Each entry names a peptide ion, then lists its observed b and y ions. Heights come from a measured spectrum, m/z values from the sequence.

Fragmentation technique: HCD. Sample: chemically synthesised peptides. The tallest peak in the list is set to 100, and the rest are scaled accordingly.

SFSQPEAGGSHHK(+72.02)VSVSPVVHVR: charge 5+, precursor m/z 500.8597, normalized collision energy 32
175.119 ; intensité 24 "y1"
206.127 ; intensité 10 "y3++"
235.108 ; intensité 72 "b2"
255.661 ; intensité 12 "y4++"
265.161 ; intensité 1 "y7+++"
274.187 ; intensité 12 "y2"
305.195 ; intensité 4 "y5++"
322.140 ; intensité 12 "b3"
327.194 ; intensité 1 "y9+++"
353.722 ; intensité 72 "y6++"
397.238 ; intensité 37 "y7++"
411.246 ; intensité 41 "y3"
446.772 ; intensité 1 "y8++"
450.198 ; intensité 15 "b4"
472.609 ; intensité 5 "y12+++"
490.288 ; intensité 5 "y9++"
510.315 ; intensité 51 "y4"
518.295 ; intensité 1 "y13+++"
539.822 ; intensité 1 "y10++"
543.236 ; intensité 1 "b11++"
547.251 ; intensité 17 "b5"
566.313 ; intensité 3 "y15+++"
585.320 ; intensité 9 "y16+++"
608.999 ; intensité 13 "y17+++"
639.880 ; intensité 5 "y11++"
652.013 ; intensité 3 "y18+++"
664.325 ; intensité 20 "b19+++"
676.294 ; intensité 19 "b6"
684.364 ; intensité 43 "y19+++"
706.436 ; intensité 100 "y6"
793.468 ; intensité 49 "y7"
820.455 ; intensité 2 "y14++"
848.966 ; intensité 1 "y15++"
854.408 ; intensité 1 "b16++"
877.476 ; intensité 6 "y16++"
892.536 ; intensité 8 "y8"
912.995 ; intensité 12 "y17++"
977.516 ; intensité 11 "y18++"
979.568 ; intensité 22 "y9"
1078.637 ; intensité 6 "y10"

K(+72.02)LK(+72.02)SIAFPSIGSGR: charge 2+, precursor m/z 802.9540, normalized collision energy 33
175.119 ; intensité 14 "y1"
314.207 ; intensité 23 "b2"
376.194 ; intensité 15 "y4"
489.278 ; intensité 4 "y5"
514.324 ; intensité 53 "b3"
576.310 ; intensité 5 "y6"
601.356 ; intensité 9 "b4"
673.363 ; intensité 87 "y7"
785.477 ; intensité 3 "b6"
820.431 ; intensité 53 "y8"
891.468 ; intensité 86 "y9"
1004.552 ; intensité 40 "y10"
1091.584 ; intensité 100 "y11"
1291.700 ; intensité 69 "y12"
1404.785 ; intensité 10 "y13"

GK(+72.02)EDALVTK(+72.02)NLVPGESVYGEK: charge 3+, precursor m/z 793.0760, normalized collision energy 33
147.113 ; intensité 7 "y1"
258.145 ; intensité 16 "b2"
276.155 ; intensité 2 "y2"
333.177 ; intensité 5 "y3"
387.187 ; intensité 6 "b3"
393.206 ; intensité 1 "b7++"
483.232 ; intensité 17 "y9++"
496.240 ; intensité 16 "y4"
502.214 ; intensité 3 "b4"
573.251 ; intensité 4 "b5"
595.309 ; intensité 4 "y5"
657.351 ; intensité 2 "b11++"
682.341 ; intensité 5 "y6"
686.336 ; intensité 9 "b6"
785.404 ; intensité 10 "b7"
811.383 ; intensité 3 "y7"
868.405 ; intensité 10 "y8"
886.452 ; intensité 4 "b8"
965.457 ; intensité 100 "y9"
1064.526 ; intensité 10 "y10"
1086.568 ; intensité 2 "b9"
1177.610 ; intensité 2 "y11"
1200.611 ; intensité 5 "b10"
1291.653 ; intensité 2 "y12"
1313.695 ; intensité 3 "b11"

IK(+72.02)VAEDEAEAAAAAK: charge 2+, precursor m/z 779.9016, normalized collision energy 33
147.113 ; intensité 7 "y1"
218.150 ; intensité 6 "y2"
289.187 ; intensité 7 "y3"
314.207 ; intensité 100 "b2"
360.224 ; intensité 15 "y4"
413.276 ; intensité 27 "b3"
431.261 ; intensité 13 "y5"
464.735 ; intensité 1 "b8++"
484.313 ; intensité 5 "b4"
502.298 ; intensité 14 "y6"
529.256 ; intensité 1 "b9++"
564.775 ; intensité 2 "b10++"
600.293 ; intensité 1 "b11++"
631.341 ; intensité 8 "y7"
702.378 ; intensité 11 "y8"
723.360 ; intensité 3 "y14++"
728.383 ; intensité 1 "b6"
831.421 ; intensité 11 "y9"
857.425 ; intensité 2 "b7"
928.462 ; intensité 1 "b8"
946.448 ; intensité 19 "y10"
1057.505 ; intensité 3 "b9"
1075.490 ; intensité 23 "y11"
1146.527 ; intensité 72 "y12"
1245.596 ; intensité 70 "y13"
1445.712 ; intensité 3 "y14"

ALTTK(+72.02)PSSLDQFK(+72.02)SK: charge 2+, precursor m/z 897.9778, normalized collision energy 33
147.113 ; intensité 6 "y1"
185.128 ; intensité 13 "b2"
234.145 ; intensité 5 "y2"
286.176 ; intensité 9 "b3"
386.216 ; intensité 2 "b7++"
387.224 ; intensité 2 "b4"
434.261 ; intensité 11 "y3"
581.329 ; intensité 12 "y4"
587.340 ; intensité 3 "b5"
604.812 ; intensité 5 "y10++"
704.870 ; intensité 3 "y11++"
709.388 ; intensité 12 "y5"
824.415 ; intensité 9 "y6"
937.499 ; intensité 5 "y7"
1024.531 ; intensité 7 "y8"
1111.563 ; intensité 11 "y9"
1208.616 ; intensité 100 "y10"
1408.732 ; intensité 6 "y11"
1509.780 ; intensité 2 "y12"
1610.827 ; intensité 1 "y13"

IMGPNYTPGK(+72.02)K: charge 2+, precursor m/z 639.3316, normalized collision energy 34
147.113 ; intensité 14 "y1"
245.132 ; intensité 11 "b2"
302.153 ; intensité 6 "b3"
347.229 ; intensité 9 "y2"
404.250 ; intensité 9 "y3"
488.759 ; intensité 21 "y8++"
501.303 ; intensité 100 "y4"
517.269 ; intensité 6 "y9++"
582.790 ; intensité 4 "y10++"
602.351 ; intensité 33 "y5"
765.414 ; intensité 19 "y6"
879.457 ; intensité 14 "y7"
976.510 ; intensité 14 "y8"
1033.531 ; intensité 55 "y9"
1164.572 ; intensité 8 "y10"

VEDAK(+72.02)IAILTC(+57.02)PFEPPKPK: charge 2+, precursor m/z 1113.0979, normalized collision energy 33
147.113 ; intensité 3 "y1"
229.118 ; intensité 7 "b2"
244.166 ; intensité 9 "y2"
344.145 ; intensité 14 "b3"
372.261 ; intensité 4 "y3"
415.182 ; intensité 11 "b4"
469.313 ; intensité 5 "y4"
566.366 ; intensité 100 "y5"
615.298 ; intensité 17 "b5"
695.409 ; intensité 7 "y6"
728.383 ; intensité 8 "b6"
799.420 ; intensité 14 "b7"
912.504 ; intensité 7 "b8"
939.530 ; intensité 17 "y8"

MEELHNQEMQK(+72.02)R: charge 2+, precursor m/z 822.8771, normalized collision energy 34
175.119 ; intensité 19 "y1"
261.090 ; intensité 42 "b2"
375.235 ; intensité 9 "y2"
390.133 ; intensité 47 "b3"
503.217 ; intensité 4 "b4"
503.294 ; intensité 11 "y3"
506.214 ; intensité 1 "b8++"
571.772 ; intensité 44 "y8++"
628.314 ; intensité 10 "y9++"
634.334 ; intensité 23 "y4"
640.276 ; intensité 14 "b5"
692.836 ; intensité 5 "y10++"
754.319 ; intensité 9 "b6"
757.357 ; intensité 4 "y11++"
763.377 ; intensité 21 "y5"
882.377 ; intensité 5 "b7"
891.435 ; intensité 37 "y6"
1005.478 ; intensité 100 "y7"
1011.420 ; intensité 6 "b8"
1142.537 ; intensité 56 "y8"
1255.621 ; intensité 10 "y9"
1270.519 ; intensité 3 "b10"
1384.664 ; intensité 7 "y10"
1470.635 ; intensité 1 "b11"
1513.706 ; intensité 2 "y11"

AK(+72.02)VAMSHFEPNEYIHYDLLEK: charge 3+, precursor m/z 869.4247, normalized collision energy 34
147.113 ; intensité 39 "y1"
272.160 ; intensité 100 "b2"
276.155 ; intensité 17 "y2"
371.229 ; intensité 35 "b3"
389.239 ; intensité 9 "y3"
442.266 ; intensité 19 "b4"
459.240 ; intensité 8 "y7++"
502.324 ; intensité 10 "y4"
617.350 ; intensité 11 "y5"
767.383 ; intensité 16 "y12++"
780.414 ; intensité 25 "y6"
797.397 ; intensité 11 "b7"
917.473 ; intensité 45 "y7"
1030.557 ; intensité 10 "y8"
1073.508 ; intensité 27 "b9"
1118.523 ; intensité 11 "y18++"
1168.057 ; intensité 13 "y19++"
1533.758 ; intensité 23 "y12"
1576.710 ; intensité 13 "b13"
1689.794 ; intensité 12 "b14"

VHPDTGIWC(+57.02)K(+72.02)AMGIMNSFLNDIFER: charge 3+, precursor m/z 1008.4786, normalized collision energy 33
175.119 ; intensité 56 "y1"
226.119 ; intensité 3 "y3++"
237.135 ; intensité 4 "b2"
304.162 ; intensité 30 "y2"
451.230 ; intensité 79 "y3"
564.314 ; intensité 98 "y4"
679.341 ; intensité 37 "y5"
720.367 ; intensité 2 "b7"
793.384 ; intensité 100 "y6"
979.479 ; intensité 20 "y16++"
1525.693 ; intensité 22 "b13"

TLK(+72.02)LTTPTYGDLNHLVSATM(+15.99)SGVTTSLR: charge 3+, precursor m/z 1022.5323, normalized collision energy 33
175.119 ; intensité 31 "y1"
215.139 ; intensité 17 "b2"
288.203 ; intensité 6 "y2"
375.235 ; intensité 6 "y3"
415.255 ; intensité 100 "b3"
476.283 ; intensité 10 "y4"
528.339 ; intensité 25 "b4"
577.330 ; intensité 19 "y5"
676.399 ; intensité 6 "y6"
733.420 ; intensité 9 "y7"
820.452 ; intensité 7 "y8"
987.999 ; intensité 8 "y19++"
1068.535 ; intensité 15 "y10"
1069.531 ; intensité 12 "y20++"
1139.573 ; intensité 13 "y11"
1168.581 ; intensité 90 "y22++"
1219.105 ; intensité 20 "y23++"
1226.604 ; intensité 97 "y12"
1269.629 ; intensité 34 "y24++"
1295.657 ; intensité 7 "b24++"
1325.673 ; intensité 38 "y13"
1326.171 ; intensité 16 "y25++"
1438.757 ; intensité 15 "y14"
1575.816 ; intensité 15 "y15"